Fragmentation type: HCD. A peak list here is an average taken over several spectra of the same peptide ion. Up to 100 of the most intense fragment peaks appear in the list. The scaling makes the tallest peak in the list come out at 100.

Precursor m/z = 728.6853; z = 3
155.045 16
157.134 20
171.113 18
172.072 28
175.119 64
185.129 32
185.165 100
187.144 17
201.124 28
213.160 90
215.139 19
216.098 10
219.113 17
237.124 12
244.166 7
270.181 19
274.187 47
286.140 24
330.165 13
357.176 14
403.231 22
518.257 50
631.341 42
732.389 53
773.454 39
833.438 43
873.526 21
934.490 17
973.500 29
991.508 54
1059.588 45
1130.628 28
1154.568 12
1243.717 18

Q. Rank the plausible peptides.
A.
* GNSGNTLDLGTYGTTTLDEVR | high, 99%

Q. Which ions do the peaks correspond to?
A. y(1) (175.12) | y(2) (274.19) | y(3) (403.23) | y(4) (518.26) | y(5) (631.34) | y(6) (732.39) | y(7) (833.44) | y(8) (934.49) | y(9) (991.51) | y(10) (1154.57) | b(2) (172.07) | y(9)-H2O (973.50) | b(2)-NH3 (155.05) | internal-LG (171.11) | internal-TL-CO (187.14) | internal-TL (215.14) | internal-NT (216.10) | internal-DLG (286.14) | internal-TLD (330.17)

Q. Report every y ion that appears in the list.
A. y1, y2, y3, y4, y5, y6, y7, y8, y9 and y10.

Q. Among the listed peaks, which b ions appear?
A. b2.

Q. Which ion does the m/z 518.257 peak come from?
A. It is y(4) at m/z 518.257: the last 4 residues (DEVR), charge 1+.